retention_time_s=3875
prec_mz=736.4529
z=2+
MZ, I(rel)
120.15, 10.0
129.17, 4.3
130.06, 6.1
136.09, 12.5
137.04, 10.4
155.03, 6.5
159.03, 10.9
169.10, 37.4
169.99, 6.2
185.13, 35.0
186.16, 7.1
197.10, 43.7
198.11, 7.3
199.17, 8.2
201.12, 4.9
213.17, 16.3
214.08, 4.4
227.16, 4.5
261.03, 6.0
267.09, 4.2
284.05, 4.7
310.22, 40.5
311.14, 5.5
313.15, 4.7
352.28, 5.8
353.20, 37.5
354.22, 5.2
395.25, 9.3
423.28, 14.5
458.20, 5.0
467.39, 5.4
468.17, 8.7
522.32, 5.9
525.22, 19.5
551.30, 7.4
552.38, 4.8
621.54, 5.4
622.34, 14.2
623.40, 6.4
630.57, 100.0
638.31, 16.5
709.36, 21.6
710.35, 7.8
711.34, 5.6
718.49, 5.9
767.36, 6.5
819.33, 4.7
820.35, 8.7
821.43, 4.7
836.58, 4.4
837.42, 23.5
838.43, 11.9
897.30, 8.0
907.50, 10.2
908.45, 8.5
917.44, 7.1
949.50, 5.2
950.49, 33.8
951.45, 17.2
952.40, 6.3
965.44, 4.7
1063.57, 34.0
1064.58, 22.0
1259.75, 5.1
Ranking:
1. LVPVLLQAIGDPTK[Label:13C(6)15N(2)] (99%)
Mass error: +0.8 ppm
Share of listed intensity explained: 58%
Cleavages seen: 11 of 13
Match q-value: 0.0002
Organism: Saccharomyces cerevisiae
Observed mass: 1470.891 Da
Annotated peaks: {"y(1)": 155.03, "a(2)": 185.13, "b(2)": 213.17, "b(3)": 310.22, "y(3)": 353.20, "y(3) 13C": 354.22, "y(4)": 468.17, "b(5)": 522.32, "y(5)": 525.22, "y(12)²⁺": 630.57, "y(6)": 638.31, "y(7)": 709.36, "y(7) 13C": 710.35, "y(8)-H2O": 819.33, "y(8)-NH3": 820.35, "y(8)-NH3 13C": 821.43, "y(8)": 837.42, "y(8) 13C": 838.43, "y(9)": 950.49, "y(9) 13C": 951.45, "y(10)": 1063.57, "y(10) 13C": 1064.58, "y(12)": 1259.75}

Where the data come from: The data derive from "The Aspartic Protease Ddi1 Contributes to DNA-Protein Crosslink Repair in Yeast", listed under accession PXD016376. This one is from Saccharomyces cerevisiae. Experimental condition: material: chromatin fraction. Proteins were proteolysed with trypsin. The peptide ions were fragmented by HCD; the mass spectrometer was Orbitrap Fusion. The fragment scans are low resolution (about ±0.5 m/z).